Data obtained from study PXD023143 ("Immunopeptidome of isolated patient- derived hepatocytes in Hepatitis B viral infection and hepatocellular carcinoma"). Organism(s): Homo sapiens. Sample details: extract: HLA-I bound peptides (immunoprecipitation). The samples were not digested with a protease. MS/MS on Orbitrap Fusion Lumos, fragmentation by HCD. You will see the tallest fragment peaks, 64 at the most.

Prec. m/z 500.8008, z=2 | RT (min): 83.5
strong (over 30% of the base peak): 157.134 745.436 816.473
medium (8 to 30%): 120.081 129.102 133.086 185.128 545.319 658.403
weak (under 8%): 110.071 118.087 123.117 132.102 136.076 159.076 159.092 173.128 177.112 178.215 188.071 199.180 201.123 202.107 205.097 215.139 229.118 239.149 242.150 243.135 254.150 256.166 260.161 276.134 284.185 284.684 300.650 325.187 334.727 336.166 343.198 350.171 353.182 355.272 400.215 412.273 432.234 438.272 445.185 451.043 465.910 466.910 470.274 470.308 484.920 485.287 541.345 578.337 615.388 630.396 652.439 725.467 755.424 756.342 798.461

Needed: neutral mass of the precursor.
First m/z − 1.00728, then × 2: 999.587 Da.

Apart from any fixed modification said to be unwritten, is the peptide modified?
No modification to report.

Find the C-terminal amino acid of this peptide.
Tryptophan, W.

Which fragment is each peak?
a2 (157.134) | internal-AS (159.076) | imm. W (159.092) | internal-SI-28 (173.128) | b2 (185.128) | internal-SI (201.123) | y1 (205.097) | b3 (256.166) | y2 (276.134) | b4-18 (325.187) | b4 (343.198) | y3 (432.234) | b5-18 (438.272) | internal-SILR (470.308) | y4 (545.319) | y5 (658.403) | b7 (725.467) | y6 (745.436) | y7-18 (798.461) | y7 (816.473)

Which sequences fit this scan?
AIASILRAW
Posterior probability: 99%

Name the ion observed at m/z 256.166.
m/z 256.166 = b3; the first 3 residues (AIA), charge 1+.

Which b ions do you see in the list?
b2, b3, b4 and b7.

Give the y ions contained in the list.
y1, y2, y3, y4, y5, y6 and y7.

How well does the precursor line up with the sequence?
The theoretical value, m/z 500.8006, yields a relative error of +0.5 ppm.